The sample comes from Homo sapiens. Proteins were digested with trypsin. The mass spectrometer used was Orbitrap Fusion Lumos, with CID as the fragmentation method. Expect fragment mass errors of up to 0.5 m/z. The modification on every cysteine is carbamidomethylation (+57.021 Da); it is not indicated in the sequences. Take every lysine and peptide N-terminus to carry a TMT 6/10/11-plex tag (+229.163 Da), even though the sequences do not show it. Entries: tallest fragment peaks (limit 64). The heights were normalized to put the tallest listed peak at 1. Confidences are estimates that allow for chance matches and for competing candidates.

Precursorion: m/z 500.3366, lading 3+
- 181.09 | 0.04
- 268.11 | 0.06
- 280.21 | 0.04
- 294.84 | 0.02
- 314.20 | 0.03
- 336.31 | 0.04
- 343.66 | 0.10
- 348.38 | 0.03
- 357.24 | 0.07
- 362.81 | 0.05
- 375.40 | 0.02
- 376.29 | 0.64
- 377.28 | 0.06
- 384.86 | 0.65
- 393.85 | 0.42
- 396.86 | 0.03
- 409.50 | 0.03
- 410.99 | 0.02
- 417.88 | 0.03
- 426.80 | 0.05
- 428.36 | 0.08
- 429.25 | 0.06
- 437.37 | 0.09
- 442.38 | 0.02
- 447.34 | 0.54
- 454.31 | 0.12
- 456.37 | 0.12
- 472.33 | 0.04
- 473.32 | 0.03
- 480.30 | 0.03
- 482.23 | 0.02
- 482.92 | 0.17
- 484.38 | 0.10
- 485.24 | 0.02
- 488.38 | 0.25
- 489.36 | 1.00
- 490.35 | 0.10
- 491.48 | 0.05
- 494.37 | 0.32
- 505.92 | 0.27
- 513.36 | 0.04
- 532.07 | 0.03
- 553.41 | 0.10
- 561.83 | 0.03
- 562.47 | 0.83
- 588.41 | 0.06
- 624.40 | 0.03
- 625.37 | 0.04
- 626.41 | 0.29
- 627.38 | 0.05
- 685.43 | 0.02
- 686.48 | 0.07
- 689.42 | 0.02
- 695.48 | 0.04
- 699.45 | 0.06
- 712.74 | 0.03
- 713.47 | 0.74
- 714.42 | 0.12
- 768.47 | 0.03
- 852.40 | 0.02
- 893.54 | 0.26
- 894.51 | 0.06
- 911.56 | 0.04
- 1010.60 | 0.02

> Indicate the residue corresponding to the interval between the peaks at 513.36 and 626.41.
Observed 113.05, residue mass 113.08, matched to leucine or isoleucine (L/I).

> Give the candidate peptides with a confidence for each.
VALISPTVLK - firm, 99%

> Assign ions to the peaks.
357.24 [b_5^2]; 376.29 [y_1]; 377.28 [y_1 iso1]; 384.86 [y_5-18^2]; 393.85 [y_5^2]; 437.37 [y_6^2]; 447.34 [b_7-18^2]; 456.37 [b_7^2]; 472.33 [y_2-17]; 489.36 [y_2]; 490.35 [y_2 iso1]; 505.92 [b_8^2]; 513.36 [b_3]; 553.41 [b_9-18^2]; 562.47 [b_9^2]; 588.41 [y_3]; 626.41 [b_4]; 627.38 [b_4 iso1]; 689.42 [y_4]; 695.48 [b_5-18]; 713.47 [b_5]; 714.42 [b_5 iso1]; 768.47 [y_5-18]; 893.54 [b_7-18]; 894.51 [b_7-18 iso1]; 911.56 [b_7]; 1010.60 [b_8]

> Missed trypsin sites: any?
No, none.